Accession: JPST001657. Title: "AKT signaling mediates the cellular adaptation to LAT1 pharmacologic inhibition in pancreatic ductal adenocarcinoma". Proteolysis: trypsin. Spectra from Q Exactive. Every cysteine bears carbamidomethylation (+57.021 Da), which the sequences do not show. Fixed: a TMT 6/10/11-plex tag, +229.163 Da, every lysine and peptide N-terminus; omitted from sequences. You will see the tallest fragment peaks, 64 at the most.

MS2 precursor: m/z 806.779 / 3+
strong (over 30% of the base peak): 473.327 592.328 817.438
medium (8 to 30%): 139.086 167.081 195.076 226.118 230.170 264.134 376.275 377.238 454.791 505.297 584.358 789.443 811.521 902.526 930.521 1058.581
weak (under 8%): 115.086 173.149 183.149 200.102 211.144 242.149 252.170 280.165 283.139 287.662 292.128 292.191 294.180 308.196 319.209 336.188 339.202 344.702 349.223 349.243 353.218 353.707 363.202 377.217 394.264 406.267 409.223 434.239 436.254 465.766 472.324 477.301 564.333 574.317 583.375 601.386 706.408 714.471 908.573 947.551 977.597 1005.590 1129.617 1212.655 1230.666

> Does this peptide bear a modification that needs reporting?
Yes: phosphorylation on S11.

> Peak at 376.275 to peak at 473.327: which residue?
The residue mass of proline (P) is 97.053, which matches the gap of 97.052.

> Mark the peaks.
376.275	y1
473.327	y2
601.386	y3
714.471	y4
811.521	y5
406.267	y5^2+
908.573	y6
454.791	y6^2+
377.238	b1
505.297	b2
592.328	b3
817.438	b5
930.521	b6
1058.581	b7
1129.617	b8
1230.666	b9
583.375	y3-H2O
584.358	y3-NH3
349.223	y4-NH3^2+
977.597	y7-H3PO4
574.317	b3-H2O
1212.655	b9-H2O
349.243	a1
477.301	a2
564.333	a3
789.443	a5
902.526	a6
183.149	internal PL-CO
200.102	internal QA
211.144	internal PL
226.118	internal PQ
242.149	internal QI
308.196	internal PPL
339.202	internal PQI
436.254	internal PPLQ
230.170	whole tag

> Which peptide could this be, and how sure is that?
1. FQSPQIQATIS[+79.9663]PPLQPK - secure, 98%

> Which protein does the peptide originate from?
ATP-dependent RNA helicase DHX29 (DHX29, Q7Z478), residues 190 to 206.

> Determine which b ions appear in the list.
b1, b2, b3, b5, b6, b7, b8 and b9.

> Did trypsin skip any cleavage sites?
No, none.

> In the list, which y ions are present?
y1, y2, y3, y4, y5 and y6.